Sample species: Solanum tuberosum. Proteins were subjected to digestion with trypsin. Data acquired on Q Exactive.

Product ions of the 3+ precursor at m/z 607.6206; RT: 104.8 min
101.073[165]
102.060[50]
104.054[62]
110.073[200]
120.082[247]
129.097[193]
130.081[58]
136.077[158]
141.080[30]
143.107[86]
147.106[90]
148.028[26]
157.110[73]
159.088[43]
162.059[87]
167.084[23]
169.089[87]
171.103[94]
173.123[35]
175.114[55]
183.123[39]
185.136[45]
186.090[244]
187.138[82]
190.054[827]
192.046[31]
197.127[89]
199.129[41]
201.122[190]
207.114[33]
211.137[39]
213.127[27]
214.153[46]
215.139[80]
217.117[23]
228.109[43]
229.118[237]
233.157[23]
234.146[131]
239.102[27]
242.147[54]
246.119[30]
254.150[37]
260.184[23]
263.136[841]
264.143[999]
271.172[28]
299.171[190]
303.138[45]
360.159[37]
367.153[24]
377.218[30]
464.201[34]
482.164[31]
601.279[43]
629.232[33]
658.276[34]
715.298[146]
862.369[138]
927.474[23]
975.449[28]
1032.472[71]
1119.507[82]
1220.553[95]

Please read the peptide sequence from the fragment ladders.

The precursor is at m/z 607.6206, its charge is 3+, and its neutral mass is 1819.840 Da.

y series, read from the C-terminus, beginning at water plus a proton (19.018):
y2 234.146: +215.128 = a gap (could be K + S, in either order)
y4 464.201: +230.055 = perhaps D + D
y6 658.276: +194.075 = a gap (could be G + H, in either order)
y7 715.298: +57.022 = G
y8 862.369: +147.071 = F
y9 975.449: +113.080 = L/I
y10 1032.472: +57.023 = G
y11 1119.507: +87.035 = S
y12 1220.553: +101.046 = T
Mass difference, last y ion to MH+: 600.29 = a gap that this step does not resolve

b-ion ladder, read starting at the N-terminus, from a single proton (1.007):
b1 190.054: +189.047 = M(+15.99) with the terminal +42.01
b2 303.138: +113.084 = L/I
b3 360.159: +57.021 = G

Given the precursor mass, the b ion at 360.159 and the y ion at 1220.553 break bonds that are 241.14 apart: a gap (could be L/I + Q, in either order)

Sequence with mass gaps: [Acetyl]-M[Oxidation]LG<gap 241.14>TSGLFG<gap 194.075><gap 230.055><gap 215.128>. Leu and Ile weigh the same, so both are written L.

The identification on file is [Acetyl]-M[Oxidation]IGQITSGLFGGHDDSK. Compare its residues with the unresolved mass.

QI accounts for the 241.14 gap (calc. 241.143).
GH accounts for the 194.075 gap (calc. 194.080).
DD accounts for the 230.055 gap (calc. 230.054).
SK accounts for the 215.128 gap (calc. 215.127).
Whole peptide: calculated 1819.841 Da, measured 1819.840.

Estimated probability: 0.99
What each peak is: y2 = 234.146; y4 = 464.201; y6 = 658.276; y7 = 715.298; y8 = 862.369; y9 = 975.449; y10 = 1032.472; y11 = 1119.507; y12 = 1220.553; b1 = 190.054; b2 = 303.138; b3 = 360.159; y2-17 = 217.117; a1 = 162.059; int(IGQ) = 299.171; imm(M) = 104.054; imm(H) = 110.073; imm(F) = 120.082